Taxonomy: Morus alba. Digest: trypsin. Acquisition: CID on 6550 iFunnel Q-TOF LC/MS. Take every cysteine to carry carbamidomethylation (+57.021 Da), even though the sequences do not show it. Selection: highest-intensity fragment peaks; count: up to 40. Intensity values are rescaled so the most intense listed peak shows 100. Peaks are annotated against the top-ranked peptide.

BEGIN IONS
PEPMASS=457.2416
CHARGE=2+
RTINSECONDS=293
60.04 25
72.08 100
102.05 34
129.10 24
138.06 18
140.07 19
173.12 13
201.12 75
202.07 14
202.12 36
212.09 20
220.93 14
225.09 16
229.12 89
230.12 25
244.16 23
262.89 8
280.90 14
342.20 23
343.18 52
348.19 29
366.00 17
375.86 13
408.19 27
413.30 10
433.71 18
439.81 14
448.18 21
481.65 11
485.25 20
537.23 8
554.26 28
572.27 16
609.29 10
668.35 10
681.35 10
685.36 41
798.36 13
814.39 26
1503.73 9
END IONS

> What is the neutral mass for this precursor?
It comes to 912.469 Da, via (m/z − 1.00728) × 2.

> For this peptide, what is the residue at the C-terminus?
It is lysine (K).

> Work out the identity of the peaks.
y3 +NSK = 348.19; y4 +H = 485.25; y5 +S = 572.27; y6 +L = 685.36; y6++ = 343.18; y7 +E = 814.39; b2 +VE = 229.12; b3 +L = 342.20; y1-H2O = 129.10; y5-H2O = 554.26; a2 = 201.12; S immonium = 60.04; V immonium = 72.08

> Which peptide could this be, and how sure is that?
- VELSHNSK (secure)

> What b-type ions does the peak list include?
b2 and b3.

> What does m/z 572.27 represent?
The annotation at m/z 572.27 is y5, which stands for the last 5 residues (SHNSK), charge 1+.

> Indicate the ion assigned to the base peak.
The m/z 72.08 peak is V immonium, meaning the immonium ion of valine.